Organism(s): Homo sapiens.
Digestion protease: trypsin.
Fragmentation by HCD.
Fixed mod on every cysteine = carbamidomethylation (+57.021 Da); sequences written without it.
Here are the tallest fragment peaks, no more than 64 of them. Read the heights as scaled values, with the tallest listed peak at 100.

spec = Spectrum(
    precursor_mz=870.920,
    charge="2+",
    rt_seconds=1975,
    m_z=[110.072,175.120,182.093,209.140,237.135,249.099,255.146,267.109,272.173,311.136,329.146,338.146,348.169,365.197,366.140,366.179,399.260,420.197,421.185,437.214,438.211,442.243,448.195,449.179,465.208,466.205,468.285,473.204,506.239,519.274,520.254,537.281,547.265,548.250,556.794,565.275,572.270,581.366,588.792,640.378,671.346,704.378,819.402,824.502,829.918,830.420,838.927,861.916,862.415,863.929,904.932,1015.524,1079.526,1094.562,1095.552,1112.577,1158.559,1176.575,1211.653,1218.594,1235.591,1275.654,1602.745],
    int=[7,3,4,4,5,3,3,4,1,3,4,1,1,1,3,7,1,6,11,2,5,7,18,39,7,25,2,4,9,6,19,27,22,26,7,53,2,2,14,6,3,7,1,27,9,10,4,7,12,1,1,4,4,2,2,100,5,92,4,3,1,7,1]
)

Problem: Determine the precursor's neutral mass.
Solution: From (m/z − 1.00728) × 2 we get 1739.825 Da.

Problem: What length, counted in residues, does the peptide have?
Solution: Residues: 15.

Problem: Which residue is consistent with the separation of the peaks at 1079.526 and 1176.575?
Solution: The gap is 97.049, which matches proline (P), residue mass 97.053.

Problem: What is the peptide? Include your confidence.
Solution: QAEHVPPYDVVPSM[Oxidation]R (prob. 90%)

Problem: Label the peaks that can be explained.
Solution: y1+ +R = 175.12 | y4+ +PSM[Oxidation] = 506.24 | y6+ +VV = 704.38 | y7+ +D = 819.40 | y9+ +PY = 1079.53 | y10+ +P = 1176.58 | y10++ = 588.79 | y11+ +V = 1275.65 | b3+ +QAE = 329.15 | b4+ +H = 466.21 | b5+ +V = 565.28 | y4-CH4SO+ = 442.24 | y6-CH4SO+ = 640.38 | y9-CH4SO+ = 1015.52 | y10-CH4SO+ = 1112.58 | y10-H2O+ = 1158.56 | y10-CH4SO++ = 556.79 | y11-CH4SO+ = 1211.65 | b2-H2O+ = 182.09 | b3-H2O+ = 311.14 | b4-H2O+ = 448.20 | b4-NH3+ = 449.18 | b5-H2O+ = 547.27 | b5-NH3+ = 548.25 | b11-NH3+ = 1218.59 | a4+ = 438.21 | a5+ = 537.28 | parent-CH4SO++ = 838.93 | parent-H2O++ = 861.92 | parent-NH3++ = 862.42 | int. HV-CO = 209.14 | int. HV = 237.14 | int. EH-H2O = 249.10 | int. EH = 267.11 | int. AEH = 338.15 | int. EHV-H2O = 348.17 | int. EHV = 366.18 | int. AEHV = 437.21 | int. PPYD = 473.20 | int. PPYDV = 572.27 | int. PPYDVV = 671.35 | Imm-H = 110.07

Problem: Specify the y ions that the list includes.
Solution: y1, y4, y6, y7, y9, y10 and y11.

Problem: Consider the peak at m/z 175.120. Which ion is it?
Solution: The identity of the m/z 175.120 peak is y1+: the last residue (R), charge 1+.

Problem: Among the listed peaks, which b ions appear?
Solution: b3, b4 and b5.

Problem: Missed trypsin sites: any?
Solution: Count: 0.